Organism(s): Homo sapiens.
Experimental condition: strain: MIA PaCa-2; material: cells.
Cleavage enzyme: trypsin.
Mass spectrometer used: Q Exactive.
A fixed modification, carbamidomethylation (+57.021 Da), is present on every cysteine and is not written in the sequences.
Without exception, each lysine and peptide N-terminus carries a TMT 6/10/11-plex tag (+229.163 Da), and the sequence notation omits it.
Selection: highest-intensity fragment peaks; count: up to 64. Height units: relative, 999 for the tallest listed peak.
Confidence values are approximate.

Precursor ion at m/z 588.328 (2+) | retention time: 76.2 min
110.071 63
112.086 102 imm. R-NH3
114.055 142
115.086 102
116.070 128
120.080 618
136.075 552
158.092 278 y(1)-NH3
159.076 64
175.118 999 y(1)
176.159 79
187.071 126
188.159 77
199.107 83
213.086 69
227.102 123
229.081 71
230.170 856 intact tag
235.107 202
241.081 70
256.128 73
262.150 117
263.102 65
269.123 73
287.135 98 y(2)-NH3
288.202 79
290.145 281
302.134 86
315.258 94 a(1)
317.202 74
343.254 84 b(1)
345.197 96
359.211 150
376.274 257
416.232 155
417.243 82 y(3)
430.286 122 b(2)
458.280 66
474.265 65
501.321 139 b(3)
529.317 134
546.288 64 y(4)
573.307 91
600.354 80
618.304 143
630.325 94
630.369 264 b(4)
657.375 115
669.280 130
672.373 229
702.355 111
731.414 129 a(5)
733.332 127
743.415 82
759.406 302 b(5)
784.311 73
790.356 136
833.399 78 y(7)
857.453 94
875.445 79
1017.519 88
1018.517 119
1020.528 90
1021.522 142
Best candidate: LSAEELER [near certain]
Mods: only the fixed ones
Formula: C47[13C]4H87N12[15N]O18
Calculated monoisotopic mass: 1174.6397 Da
Matched intensity: 37%
Cleavages seen: 6 of 7
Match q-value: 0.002
Neutral mass: 1174.641 Da
Order not fixed by the main ion series: L6-E7